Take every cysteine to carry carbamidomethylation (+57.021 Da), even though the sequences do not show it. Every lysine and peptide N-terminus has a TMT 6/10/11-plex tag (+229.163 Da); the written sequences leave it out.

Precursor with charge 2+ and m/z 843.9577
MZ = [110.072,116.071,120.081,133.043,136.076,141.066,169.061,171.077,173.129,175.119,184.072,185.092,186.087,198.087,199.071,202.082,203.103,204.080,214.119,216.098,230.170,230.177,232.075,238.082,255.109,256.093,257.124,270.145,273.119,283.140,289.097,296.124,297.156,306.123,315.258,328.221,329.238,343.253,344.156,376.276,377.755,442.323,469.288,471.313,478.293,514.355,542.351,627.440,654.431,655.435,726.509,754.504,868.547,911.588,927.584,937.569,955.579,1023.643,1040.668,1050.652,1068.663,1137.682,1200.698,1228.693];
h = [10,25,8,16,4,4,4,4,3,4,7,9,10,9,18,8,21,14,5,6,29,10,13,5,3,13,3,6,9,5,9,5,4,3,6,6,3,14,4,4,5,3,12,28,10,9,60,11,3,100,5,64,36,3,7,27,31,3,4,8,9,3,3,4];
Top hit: LQALVNSLCAGQSP
Estimated confidence: almost certain
Modifications: only the fixed ones | Elemental formula: C69[13C]4H124N19[15N]O23S | Monoisotopic mass: 1685.8973 Da | Bond coverage: 11 of 13 | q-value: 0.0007 | Source protein: Nicotinate phosphoribosyltransferase (NAPRT, Q6XQN6) | Protein positions: 525-538
Interpreted peaks:
116.071  y1
203.103  y2
343.253  b1
471.313  b2
542.351  b3
655.435  b4
754.504  b5
868.547  b6
955.579  b7
1068.663  b8
1228.693  b9
185.092  y2-18
937.569  b7-18
1050.652  b8-18
315.258  a1
514.355  a3
627.440  a4
726.509  a5
927.584  a7
1040.668  a8
1200.698  a9
184.072  int. NS-18
186.087  int. GQ
198.087  int. QS-18
202.082  int. NS
204.080  int. CA-28
214.119  int. VN
216.098  int. QS
232.075  int. CA
255.109  int. GQS-18
257.124  int. AGQ
273.119  int. GQS
289.097  int. CAG
344.156  int. AGQS
133.043  C(cam) immonium
230.170  intact tag

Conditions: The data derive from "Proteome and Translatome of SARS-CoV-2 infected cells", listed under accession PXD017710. Sample: Homo sapiens. Sample conditions: run type: fraction series; material: cells; fraction: 7. Enzymatic digestion was performed using trypsin. Tandem mass spectra were obtained on Q Exactive HF by means of HCD fragmentation.